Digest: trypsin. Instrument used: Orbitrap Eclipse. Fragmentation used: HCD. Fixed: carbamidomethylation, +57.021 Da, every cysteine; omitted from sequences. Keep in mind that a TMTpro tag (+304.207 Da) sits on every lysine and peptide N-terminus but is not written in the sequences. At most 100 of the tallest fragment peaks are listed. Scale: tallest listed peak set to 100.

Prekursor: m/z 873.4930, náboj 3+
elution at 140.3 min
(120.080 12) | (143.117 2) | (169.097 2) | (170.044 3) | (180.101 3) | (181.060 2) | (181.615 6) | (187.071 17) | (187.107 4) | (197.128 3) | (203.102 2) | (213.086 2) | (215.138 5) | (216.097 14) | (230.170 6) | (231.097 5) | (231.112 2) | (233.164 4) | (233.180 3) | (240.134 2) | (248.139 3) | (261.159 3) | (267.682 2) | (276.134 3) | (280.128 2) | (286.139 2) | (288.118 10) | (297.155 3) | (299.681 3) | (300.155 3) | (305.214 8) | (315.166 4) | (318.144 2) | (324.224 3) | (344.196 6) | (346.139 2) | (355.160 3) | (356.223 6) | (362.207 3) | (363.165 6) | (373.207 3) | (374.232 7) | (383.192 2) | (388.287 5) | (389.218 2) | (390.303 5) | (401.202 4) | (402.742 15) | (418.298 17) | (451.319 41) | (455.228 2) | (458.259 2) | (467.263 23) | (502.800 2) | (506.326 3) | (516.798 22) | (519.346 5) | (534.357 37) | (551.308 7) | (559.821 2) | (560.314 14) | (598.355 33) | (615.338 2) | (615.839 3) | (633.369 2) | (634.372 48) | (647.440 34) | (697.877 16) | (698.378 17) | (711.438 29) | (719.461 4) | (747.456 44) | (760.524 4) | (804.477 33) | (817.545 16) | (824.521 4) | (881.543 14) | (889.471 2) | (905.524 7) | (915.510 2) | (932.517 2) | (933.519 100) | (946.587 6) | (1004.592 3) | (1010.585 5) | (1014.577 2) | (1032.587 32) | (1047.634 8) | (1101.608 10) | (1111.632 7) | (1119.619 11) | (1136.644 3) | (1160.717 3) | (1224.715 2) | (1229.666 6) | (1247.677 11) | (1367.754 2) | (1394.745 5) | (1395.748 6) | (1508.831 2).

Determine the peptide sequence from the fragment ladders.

The precursor sits at m/z 873.4930 with charge 3+, so the neutral mass is 2617.457 Da.

The y series is read from the C-terminus and starts from water plus a proton (19.018):
y1 451.319: +432.301 = K(+304.21)
y2 598.355: +147.036 = M(+15.99)
y3 711.438: +113.083 = L/I
y4 824.521: +113.083 = L/I
y5 881.543: +57.022 = G
y6 1010.585: +129.042 = E
y7 1111.632: +101.047 = T
y8 1224.715: +113.083 = L/I
Beyond the last y ion, up to the whole peptide (MH+): 1393.75 = residues left unassigned

b ions: N-terminus first, starting mass one proton (1.007):
b1 418.298: +417.291 = L/I with the terminal +304.21
b2 519.346: +101.048 = T
b3 634.372: +115.026 = D
b4 747.456: +113.084 = L/I
b5 804.477: +57.021 = G
b6 933.519: +129.042 = E
b7 1032.587: +99.068 = V
b8 1119.619: +87.032 = S
b9 1247.677: +128.058 = Q
b10 1394.745: +147.068 = F

The sequence assigned to this spectrum is ITDIGEVSQFLTEGIIM[Oxidation]K, and its computed mass is 2617.453 Da. The steps do not tell L from I, so the letters chosen there are not shown by the ladders.

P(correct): 0.99
Peak annotations:
120.080  imm. F
169.097  int VS-H2O
187.071  int GE
187.107  int VS
197.128  int LT-H2O
203.102  int TE-CO
213.086  int TE-H2O
215.138  int LT
216.097  int SQ
231.097  int TE
233.164  int FL-CO
248.139  int QF-CO
261.159  int FL
267.682  y2-CH4SO++
276.134  int QF
286.139  int DIG
288.118  int TEG
297.155  int VSQ-H2O
299.681  y2++
300.155  int IGE
305.214  intact tag
315.166  int VSQ
324.224  y3-CH4SO++
344.196  int FLT-H2O
356.223  y3++
362.207  int FLT
363.165  int SQF
389.218  int QFL
390.303  a1
401.202  int LTEG
418.298  b1
451.319  y1
519.346  b2
534.357  y2-CH4SO
598.355  y2
634.372  b3
647.440  y3-CH4SO
711.438  y3
719.461  a4
747.456  b4
760.524  y4-CH4SO
804.477  b5
817.545  y5-CH4SO
824.521  y4
881.543  y5
905.524  a6
915.510  b6-H2O
933.519  b6
946.587  y6-CH4SO
1004.592  a7
1010.585  y6
1014.577  b7-H2O
1032.587  b7
1047.634  y7-CH4SO
1101.608  b8-H2O
1111.632  y7
1119.619  b8
1160.717  y8-CH4SO
1224.715  y8
1229.666  b9-H2O
1247.677  b9
1394.745  b10
1395.748  b10 iso1